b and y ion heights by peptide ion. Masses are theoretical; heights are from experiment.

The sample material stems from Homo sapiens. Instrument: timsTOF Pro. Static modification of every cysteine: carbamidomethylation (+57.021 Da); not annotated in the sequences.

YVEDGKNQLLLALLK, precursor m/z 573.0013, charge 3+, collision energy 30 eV
260.197 <779> y2
373.281 <999> y3
513.340 <584> y9++
557.402 <804> y5
670.486 <948> y6
692.325 <169> b6
727.932 <804> y13++
783.570 <406> y7
1025.672 <610> y9
1047.510 <889> b9
1160.595 <457> b10

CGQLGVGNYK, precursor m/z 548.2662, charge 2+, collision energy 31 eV
310.176 <524> y2
346.118 <435> b3
481.241 <460> y4
580.309 <450> y5
637.330 <999> y6
750.414 <371> y7
878.473 <490> y8
935.495 <247> y9

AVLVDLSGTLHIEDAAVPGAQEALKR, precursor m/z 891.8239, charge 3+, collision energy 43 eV
284.197 <564> b3
436.751 <907> y8++
485.277 <900> y9++
487.335 <686> y4
534.812 <724> y10++
611.376 <473> b6
744.436 <534> y6
767.909 <534> b15++
803.428 <739> b16++
872.495 <717> y8
969.548 <999> y9
969.562 <602> b10
988.532 <625> y19++
1032.048 <854> y20++
1068.616 <359> y10
1088.590 <831> y21++
1106.620 <801> b11
1146.103 <755> y22++
1195.637 <313> y23++
1534.811 <275> b15

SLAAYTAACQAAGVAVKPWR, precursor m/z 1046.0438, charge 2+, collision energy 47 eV
272.160 <294> b3
343.198 <202> b4
458.251 <999> y3
506.261 <289> b5
586.346 <590> y4
607.309 <262> b6
678.346 <419> b7
685.414 <253> y5
749.383 <243> b8
756.452 <503> y6
855.520 <140> y7
909.413 <173> b9
912.541 <323> y8
983.578 <498> y9
1037.472 <176> b10
1054.616 <253> y10
1108.509 <197> b11
1179.546 <176> b12
1182.674 <178> y11
1236.568 <395> b13
1335.636 <409> b14
1342.705 <142> y12
1413.742 <91> y13
1484.779 <207> y14
1505.742 <118> b16
1585.827 <154> y15
1633.837 <106> b17

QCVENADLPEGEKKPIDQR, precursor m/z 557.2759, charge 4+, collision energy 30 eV
303.178 <493> y2
388.165 <475> b3
507.291 <721> y8++
517.208 <407> b4
531.289 <284> y4
600.323 <641> y10++
628.341 <894> y5
631.250 <518> b5
648.849 <407> y11++
702.288 <376> b6
756.436 <999> y6
762.904 <512> y13++
817.315 <407> b7
884.531 <253> y7
919.966 <481> y16++
1049.515 <265> y18++
1070.595 <376> y9
1199.638 <462> y10

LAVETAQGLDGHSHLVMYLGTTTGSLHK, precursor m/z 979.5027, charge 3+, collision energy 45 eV
284.172 <308> y2
514.287 <371> b5
585.324 <773> b6
642.357 <654> y6
713.383 <710> b7
770.404 <842> b8
814.923 <741> b16++
844.452 <540> y8
872.956 <609> y16++
880.443 <471> b17++
901.474 <899> y9
961.975 <999> b18++
1014.558 <521> y10
1018.517 <390> b19++
1084.052 <478> y20++
1177.621 <446> y11
1262.634 <402> y24++
1308.662 <63> y12
1327.156 <421> y25++
1327.168 <396> b26++

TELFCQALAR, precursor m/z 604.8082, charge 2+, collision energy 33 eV
430.277 <580> y4
491.250 <414> b4
558.336 <404> y5
718.366 <999> y6
865.435 <600> y7
978.519 <353> y8

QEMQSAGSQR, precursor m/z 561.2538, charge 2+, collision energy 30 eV
389.149 <412> b3
390.210 <374> y3
447.231 <238> y4
518.268 <531> y5
605.300 <999> y6
733.359 <544> y7
864.399 <434> y8
993.442 <332> y9

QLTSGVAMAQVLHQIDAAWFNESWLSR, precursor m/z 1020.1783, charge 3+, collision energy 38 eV
242.150 <489> b2
375.235 <411> y3
487.251 <411> b5
561.314 <349> y4
586.320 <578> b6
648.346 <359> y5
657.357 <312> b7
732.885 <999> b14++
777.389 <338> y6
789.427 <713> b15++
891.432 <270> y7
917.978 <578> b18++
987.493 <47> b10
1038.500 <270> y8
1086.561 <52> b11
1201.589 <515> y20++
1224.580 <52> y9
1315.153 <442> y23++
1358.669 <349> y24++